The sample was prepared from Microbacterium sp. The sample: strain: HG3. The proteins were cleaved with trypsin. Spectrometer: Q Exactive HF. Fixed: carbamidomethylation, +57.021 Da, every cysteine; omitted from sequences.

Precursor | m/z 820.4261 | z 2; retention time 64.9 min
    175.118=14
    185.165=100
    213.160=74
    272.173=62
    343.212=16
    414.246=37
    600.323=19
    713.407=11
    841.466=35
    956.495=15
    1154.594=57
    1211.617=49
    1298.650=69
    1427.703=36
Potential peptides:
#1 VLESGPTDQLWAAPR [high, 99%]
Molecular formula: C73H114N20O23
Error: +0.7 ppm
Share of listed intensity explained: 100%
Backbone bonds with an ion: 12 of 14
Observed mass: 1638.838 Da
Residues whose order the peaks leave open: V1-L2, P6-T7
Peaks accounted for:
    175.118=14 y1
    185.165=100 a2
    213.160=74 b2
    272.173=62 y2
    343.212=16 y3
    414.246=37 y4
    600.323=19 y5
    713.407=11 y6
    841.466=35 y7
    956.495=15 y8
    1154.594=57 y10
    1211.617=49 y11
    1298.650=69 y12
    1427.703=36 y13